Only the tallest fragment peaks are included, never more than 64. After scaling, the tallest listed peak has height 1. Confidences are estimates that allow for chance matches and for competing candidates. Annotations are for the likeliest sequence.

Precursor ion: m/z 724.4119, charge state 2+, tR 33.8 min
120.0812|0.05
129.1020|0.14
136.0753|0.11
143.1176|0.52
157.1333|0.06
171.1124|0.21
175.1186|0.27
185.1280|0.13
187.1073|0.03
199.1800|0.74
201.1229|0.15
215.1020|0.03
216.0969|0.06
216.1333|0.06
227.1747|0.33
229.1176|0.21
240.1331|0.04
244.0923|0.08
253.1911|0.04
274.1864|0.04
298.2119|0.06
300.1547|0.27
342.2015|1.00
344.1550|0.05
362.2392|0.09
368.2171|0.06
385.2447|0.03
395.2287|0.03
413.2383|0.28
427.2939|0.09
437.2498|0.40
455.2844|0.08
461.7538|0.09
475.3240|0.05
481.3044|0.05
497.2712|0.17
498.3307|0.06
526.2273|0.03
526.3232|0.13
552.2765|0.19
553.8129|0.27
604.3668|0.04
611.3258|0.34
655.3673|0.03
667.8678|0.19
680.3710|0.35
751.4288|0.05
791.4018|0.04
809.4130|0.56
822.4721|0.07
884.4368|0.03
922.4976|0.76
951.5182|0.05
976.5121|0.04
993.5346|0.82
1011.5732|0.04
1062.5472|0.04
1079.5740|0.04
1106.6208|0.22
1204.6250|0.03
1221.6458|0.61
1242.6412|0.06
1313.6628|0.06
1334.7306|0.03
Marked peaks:
342.2015: b3
993.5346: y8
922.4976: y7
199.1800: a2
1221.6458: y10
809.4130: y6
437.2498: y3
680.3710: y5
611.3258: y10++
227.1747: b2
413.2383: LDLA internal
553.8129: y9++
175.1186: y1
300.1547: DLA internal
1106.6208: y9
229.1176: LD internal
667.8678: y11++
552.2765: y4
497.2712: y8++
201.1229: LD-CO internal
185.1280: LA internal
526.3232: b5
136.0753: imm. Y
461.7538: y7++
427.2939: a4
455.2844: b4
498.3307: a5
157.1333: LA-CO internal
298.2119: LAL internal
274.1864: y2
791.4018: y6-H2O
1011.5732: b9
976.5121: y8-NH3
1204.6250: y10-NH3
1334.7306: y11
Likeliest peptide: LLDLALEKDYVR (99%)
Formula: C66H110N16O20
Calculated monoisotopic mass: 1446.8082 Da
Matched intensity: 81%
Backbone bonds with an ion: 11 of 11
Measured neutral mass: 1446.809 Da
Residues whose order the peaks leave open: none

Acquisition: Species sampled: Homo sapiens. Sample details: material: urine; clinical group: healthy; extract: protein fraction (ultrafiltration retentate, digested); fraction: fraction 6; method: LC-MS/MS, Q Exactive. Fragmentation was carried out by HCD.